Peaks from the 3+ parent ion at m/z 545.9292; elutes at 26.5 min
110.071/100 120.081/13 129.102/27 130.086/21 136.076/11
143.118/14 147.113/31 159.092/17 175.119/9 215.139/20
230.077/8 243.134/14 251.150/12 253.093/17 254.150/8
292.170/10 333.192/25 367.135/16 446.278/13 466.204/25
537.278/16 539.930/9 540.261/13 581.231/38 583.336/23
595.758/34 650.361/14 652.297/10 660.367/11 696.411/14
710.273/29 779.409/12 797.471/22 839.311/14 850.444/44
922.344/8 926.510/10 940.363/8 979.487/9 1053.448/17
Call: HDNVDEETLHIWK
P(correct): 0.99
PTMs: none
Error: -1.9 ppm
Share of listed intensity explained: 74%
Bond coverage: 11 of 12
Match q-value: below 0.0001
Precursor neutral mass: 1634.766 Da
Assigned peaks: 110.07 is imm H | 581.23 is b5 | 595.76 is b10 2+ | 147.11 is y1 | 710.27 is b6 | 129.10 is y1-H2O | 333.19 is y2 | 466.20 is b4 | 583.34 is y4 | 797.47 is y6 | 130.09 is y1-NH3 | 215.14 is TL internal | 253.09 is b2 | 1053.45 is b9 | 159.09 is imm W | 367.14 is b3 | 839.31 is b7 | 540.26 is precursor-H2O 3+ isotope | 446.28 is y3 | 251.15 is LH internal | 292.17 is y4 2+ | 926.51 is y7 | 652.30 is b11 2+ | 539.93 is precursor-H2O 3+ | 940.36 is b8 | 230.08 is DN internal
Probable co-eluting peptide: LEAEIAQYR, 2+, precursor 546.79. Ions: 175.12 is y1 | 243.13 is b2 | 537.28 is y4 | 650.36 is y5 | 779.41 is y6 | 850.44 is y7 | 979.49 is y8

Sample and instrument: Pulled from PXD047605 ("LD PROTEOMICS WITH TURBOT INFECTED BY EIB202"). The sample was taken from Scophthalmus maximus. Sample conditions: material: liver lipid droplets; time: 48 hours post-injection; treatment: PBS injection (control). The enzyme used for digestion was trypsin. The instrument was Q Exactive HF, and the fragmentation method was HCD.